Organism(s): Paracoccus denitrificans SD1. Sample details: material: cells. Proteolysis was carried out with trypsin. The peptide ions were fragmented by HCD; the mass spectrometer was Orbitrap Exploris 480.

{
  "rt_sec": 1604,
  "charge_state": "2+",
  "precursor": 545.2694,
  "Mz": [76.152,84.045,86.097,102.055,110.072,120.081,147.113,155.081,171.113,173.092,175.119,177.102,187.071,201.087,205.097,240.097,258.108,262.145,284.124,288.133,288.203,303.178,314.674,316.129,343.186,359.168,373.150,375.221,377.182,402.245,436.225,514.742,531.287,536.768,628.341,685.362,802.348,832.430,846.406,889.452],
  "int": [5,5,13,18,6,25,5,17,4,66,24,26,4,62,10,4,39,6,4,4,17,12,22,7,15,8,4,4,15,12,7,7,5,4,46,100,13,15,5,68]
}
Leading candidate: AEGFGPEVQR (99%)
Mods: none | Elemental formula: C47H72N14O16 | Precursor error: -0.8 ppm | Bond coverage: 8 of 9 | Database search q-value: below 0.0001 | Species: Paracoccus denitrificans | Observed mass: 1088.524 Da
Ion assignments: y1 175.119, y2 303.178, y3 402.245, y4 531.287, y5 628.341, y5^2+ 314.674, y6 685.362, y6^2+ 343.186, y7 832.430, y8 889.452, b2 201.087, b3 258.108, y8-18^2+ 436.225, b3-18 240.097, a2 173.092, internal GP 155.081, internal GF-28 177.102, internal EG 187.071, internal GF 205.097, internal GPE 284.124, internal GFGP 359.168, E-18 immonium 84.045, E immonium 102.055, F immonium 120.081